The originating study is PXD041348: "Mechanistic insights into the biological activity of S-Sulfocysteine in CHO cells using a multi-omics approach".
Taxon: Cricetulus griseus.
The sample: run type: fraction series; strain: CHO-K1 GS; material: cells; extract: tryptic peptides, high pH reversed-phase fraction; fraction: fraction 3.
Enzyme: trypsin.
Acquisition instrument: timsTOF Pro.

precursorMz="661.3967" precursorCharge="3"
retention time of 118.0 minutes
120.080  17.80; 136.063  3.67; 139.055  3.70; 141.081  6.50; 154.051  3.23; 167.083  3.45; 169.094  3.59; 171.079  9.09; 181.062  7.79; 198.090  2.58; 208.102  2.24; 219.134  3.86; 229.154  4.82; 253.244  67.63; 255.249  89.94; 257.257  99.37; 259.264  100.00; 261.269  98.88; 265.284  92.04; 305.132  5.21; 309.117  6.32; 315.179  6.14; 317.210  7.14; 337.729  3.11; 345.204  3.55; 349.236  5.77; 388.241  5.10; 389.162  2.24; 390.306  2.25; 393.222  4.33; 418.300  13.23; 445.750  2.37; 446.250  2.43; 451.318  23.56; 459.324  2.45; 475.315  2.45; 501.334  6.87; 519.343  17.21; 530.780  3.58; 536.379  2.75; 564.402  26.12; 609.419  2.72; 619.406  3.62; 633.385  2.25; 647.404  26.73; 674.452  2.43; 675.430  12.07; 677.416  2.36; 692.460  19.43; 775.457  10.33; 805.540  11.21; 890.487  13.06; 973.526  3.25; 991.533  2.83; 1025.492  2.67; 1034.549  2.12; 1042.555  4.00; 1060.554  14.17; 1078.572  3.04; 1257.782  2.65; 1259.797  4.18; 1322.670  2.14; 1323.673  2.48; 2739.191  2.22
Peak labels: 451.318 y1+, 564.402 y2+, 692.460 y3+, 805.540 y4+, 418.300 b1+, 519.343 b2+, 647.404 b3+, 775.457 b4+, 890.487 b5+, 991.533 b6+, 1078.572 b7+, 674.452 y3-H2O+, 675.430 y3-NH3+, 501.334 b2-H2O+, 973.526 b6-H2O+, 1060.554 b7-H2O+, 390.306 a1+, 619.406 a3+
Best candidate: [TMTpro]-LTQQDTSVLQLK[TMTpro] 99%
Formula: C75[13C]14H154N18[15N]4O27; Theoretical neutral mass: 1981.1705 Da; Matched intensity: 23%; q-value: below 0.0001; Source protein: Dixin (Dixdc1, A0A9J7JKI6); Protein positions: 406-417; Observed mass: 1981.168 Da; Order not shown by the fragments: none